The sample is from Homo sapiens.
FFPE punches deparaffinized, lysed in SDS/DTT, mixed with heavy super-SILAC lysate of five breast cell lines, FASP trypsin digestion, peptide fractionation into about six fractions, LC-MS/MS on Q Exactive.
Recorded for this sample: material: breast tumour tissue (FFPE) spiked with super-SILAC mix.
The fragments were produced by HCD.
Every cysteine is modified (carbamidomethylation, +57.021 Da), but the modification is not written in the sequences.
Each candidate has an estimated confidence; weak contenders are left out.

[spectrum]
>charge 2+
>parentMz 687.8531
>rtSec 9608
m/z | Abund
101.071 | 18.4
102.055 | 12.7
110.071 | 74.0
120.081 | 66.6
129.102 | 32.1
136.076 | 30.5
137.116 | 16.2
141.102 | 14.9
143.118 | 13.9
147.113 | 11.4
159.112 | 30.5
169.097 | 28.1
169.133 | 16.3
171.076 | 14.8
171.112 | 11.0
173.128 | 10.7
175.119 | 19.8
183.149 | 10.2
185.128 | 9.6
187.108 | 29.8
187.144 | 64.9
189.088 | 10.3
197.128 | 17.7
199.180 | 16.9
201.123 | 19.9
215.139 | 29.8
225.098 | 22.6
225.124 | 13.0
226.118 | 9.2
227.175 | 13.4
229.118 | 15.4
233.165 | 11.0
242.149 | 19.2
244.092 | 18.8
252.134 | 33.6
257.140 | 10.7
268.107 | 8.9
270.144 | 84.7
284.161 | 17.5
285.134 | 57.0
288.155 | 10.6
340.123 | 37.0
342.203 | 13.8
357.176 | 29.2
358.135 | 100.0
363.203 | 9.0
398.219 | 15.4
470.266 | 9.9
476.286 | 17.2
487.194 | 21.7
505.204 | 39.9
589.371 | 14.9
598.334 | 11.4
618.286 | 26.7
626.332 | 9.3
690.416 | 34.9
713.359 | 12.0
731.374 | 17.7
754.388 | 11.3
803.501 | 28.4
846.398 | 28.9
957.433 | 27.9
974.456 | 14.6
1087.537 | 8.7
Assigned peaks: y3+ +HSD at 358.135; y4+ +F at 505.204; y5+ +L at 618.286; y6+ +L at 731.374; y7+ +D at 846.398; y8+ +Q at 974.456; y9+ +L at 1087.537; b2+ +VS at 187.108; b3+ +T at 288.155; y3-H2O+ at 340.123; y4-H2O+ at 487.194; y6-H2O+ at 713.359; y8-NH3+ at 957.433; b2-H2O+ at 169.097; b3-H2O+ at 270.144; a2+ at 159.112; int(ST-H2O) at 171.076; int(TL-CO) at 187.144; int(ST) at 189.088; int(TL-H2O) at 197.128; int(LL-CO) at 199.180; int(DL-CO) at 201.123; int(TL) at 215.139; int(HS) at 225.098; int(LL) at 227.175; int(DL) at 229.118; int(LQ) at 242.149; int(QD) at 244.092; int(FH-CO) at 257.140; int(FH) at 285.134; int(DLL) at 342.203; int(LQD) at 357.176; int(LFH) at 398.219; Imm-Q at 101.071; Imm-H at 110.071; Imm-F at 120.081
Ranked matches:
- VSTLQDLLFHSD (prob. 0.99)
Calculated mass: 1373.6827 Da | Precursor error: +6.5 ppm | Matched intensity: 70% | Bonds covered: 8 of 11 | Protein match: C-terminal-binding protein 1 (CTBP1, Q13363) | Taxon: Homo sapiens | Precursor neutral mass: 1373.692 Da